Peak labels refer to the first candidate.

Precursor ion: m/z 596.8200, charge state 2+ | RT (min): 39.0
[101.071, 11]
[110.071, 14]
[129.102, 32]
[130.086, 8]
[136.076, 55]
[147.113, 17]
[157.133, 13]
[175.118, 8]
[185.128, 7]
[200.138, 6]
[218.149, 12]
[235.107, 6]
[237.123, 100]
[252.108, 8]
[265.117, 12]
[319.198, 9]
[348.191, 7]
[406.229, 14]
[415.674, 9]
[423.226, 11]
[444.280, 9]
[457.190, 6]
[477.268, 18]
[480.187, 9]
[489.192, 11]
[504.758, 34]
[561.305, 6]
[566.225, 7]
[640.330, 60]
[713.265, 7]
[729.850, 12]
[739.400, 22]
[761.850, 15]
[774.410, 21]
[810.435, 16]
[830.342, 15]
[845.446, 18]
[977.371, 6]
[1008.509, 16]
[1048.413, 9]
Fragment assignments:
175.118,y1 +R
774.410,y7
845.446,y8 +A
423.226,y8²⁺
1008.509,y9 +Y
504.758,y9²⁺
561.305,y10²⁺ +L
185.128,b2 +AL
348.191,b3 +Y
157.133,a2
136.076,imm(Y)
Proposed sequence: ALYAGEKVADR [99%]
Formula: C52H85N15O17 | Monoisotopic mass: 1191.6248 Da | Explained intensity: 29% | Bonds covered: 5 of 10 | Protein's organism: Bacteroides intestinalis | Precursor neutral mass: 1191.625 Da
Another precursor seems to contribute: TYGGHGEQM(+15.99)AVYASTAK, charge 3, m/z 596.27; its peaks: y1 147.113, y2 218.149, b2 265.117, y3 319.198, y4 406.229, y5 477.268, y6 640.330, y7 739.400, y8 810.435, b8 830.342, b9 977.371, b10 1048.413

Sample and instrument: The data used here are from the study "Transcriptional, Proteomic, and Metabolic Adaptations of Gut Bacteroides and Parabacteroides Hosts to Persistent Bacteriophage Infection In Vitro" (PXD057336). The protease here was trypsin. The mass spectrometer used was Orbitrap Exploris 480, with HCD as the fragmentation method.